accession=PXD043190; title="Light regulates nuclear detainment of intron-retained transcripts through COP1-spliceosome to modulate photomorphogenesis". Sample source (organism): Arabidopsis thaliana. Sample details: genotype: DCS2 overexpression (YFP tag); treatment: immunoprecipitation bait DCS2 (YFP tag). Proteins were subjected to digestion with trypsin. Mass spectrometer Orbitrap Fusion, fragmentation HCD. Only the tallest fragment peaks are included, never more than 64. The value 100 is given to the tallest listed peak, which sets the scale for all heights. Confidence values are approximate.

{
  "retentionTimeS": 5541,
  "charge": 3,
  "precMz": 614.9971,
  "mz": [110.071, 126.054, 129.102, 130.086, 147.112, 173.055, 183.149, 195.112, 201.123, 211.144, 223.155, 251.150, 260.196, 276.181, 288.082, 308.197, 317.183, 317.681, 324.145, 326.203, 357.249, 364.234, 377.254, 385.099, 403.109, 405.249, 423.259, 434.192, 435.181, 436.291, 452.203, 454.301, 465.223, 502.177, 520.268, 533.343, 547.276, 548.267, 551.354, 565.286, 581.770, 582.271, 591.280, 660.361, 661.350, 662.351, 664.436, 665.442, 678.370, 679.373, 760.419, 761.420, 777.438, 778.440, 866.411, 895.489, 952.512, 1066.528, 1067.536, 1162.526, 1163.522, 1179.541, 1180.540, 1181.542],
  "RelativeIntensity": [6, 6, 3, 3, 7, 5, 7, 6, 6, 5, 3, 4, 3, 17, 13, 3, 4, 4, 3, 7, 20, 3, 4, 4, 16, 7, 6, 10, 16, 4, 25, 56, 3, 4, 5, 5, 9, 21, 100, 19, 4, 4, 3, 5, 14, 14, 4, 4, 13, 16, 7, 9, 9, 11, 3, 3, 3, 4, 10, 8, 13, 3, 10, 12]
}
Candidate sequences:
1. QWHIIVN(deam)GDDIPPPIK, probability 70%
Peaks accounted for:
m/z 551.354: y(5)
m/z 454.301: y(4)
m/z 452.203: b(3)
m/z 357.249: y(3)
m/z 565.286: b(4)
m/z 276.181: y(5)^2
m/z 403.109: internal-N(deam)GDD
m/z 661.350: b(5)-NH3
m/z 288.082: internal-N(deam)GD
m/z 678.370: b(5)
m/z 434.192: b(3)-H2O
m/z 547.276: b(4)-H2O
m/z 777.438: b(6)
m/z 760.419: b(6)-NH3
m/z 405.249: internal-IPPP
m/z 183.149: internal-IP-CO
m/z 147.112: y(1)
m/z 110.071: imm. H
m/z 195.112: internal-PP
m/z 173.055: internal-N(deam)G
m/z 660.361: b(5)-H2O
m/z 211.144: internal-IP
m/z 251.150: internal-HI
m/z 436.291: y(4)-H2O
m/z 664.436: y(6)
m/z 223.155: internal-HI-CO
m/z 1179.541: b(10)
m/z 129.102: y(1)-H2O
m/z 130.086: y(1)-NH3
m/z 364.234: internal-HII
m/z 260.196: y(2)
m/z 308.197: internal-IPP
m/z 324.145: internal-WH